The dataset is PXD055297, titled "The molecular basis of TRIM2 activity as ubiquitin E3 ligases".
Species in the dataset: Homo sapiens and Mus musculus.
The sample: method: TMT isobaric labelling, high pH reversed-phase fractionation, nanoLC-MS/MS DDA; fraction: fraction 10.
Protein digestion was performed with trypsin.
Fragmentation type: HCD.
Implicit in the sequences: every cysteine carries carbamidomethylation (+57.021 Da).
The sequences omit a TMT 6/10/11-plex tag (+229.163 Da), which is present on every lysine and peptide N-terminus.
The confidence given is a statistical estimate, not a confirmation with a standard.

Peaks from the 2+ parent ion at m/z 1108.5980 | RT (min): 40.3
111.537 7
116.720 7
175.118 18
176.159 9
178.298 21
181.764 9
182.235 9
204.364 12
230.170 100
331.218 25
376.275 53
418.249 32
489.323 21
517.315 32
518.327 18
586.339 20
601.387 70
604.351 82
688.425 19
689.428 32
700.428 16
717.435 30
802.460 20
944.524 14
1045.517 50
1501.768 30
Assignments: 376.275 -> y1, 601.387 -> y3, 688.425 -> y4, 802.460 -> y5, 331.218 -> b1, 418.249 -> b2, 517.315 -> b3, 604.351 -> b4, 717.435 -> b5, 586.339 -> b4-H2O, 489.323 -> a3, 230.170 -> cleaved tag
ID: TSVSLPESQQQNSPQK (0.99)
Chemical formula: C88[13C]8H160N24[15N]2O33
Cleavages seen: 9 of 15
Taxon: Mus musculus
Measured neutral mass: 2215.181 Da
Order not fixed by the main ion series: P6-Q11, P14-Q15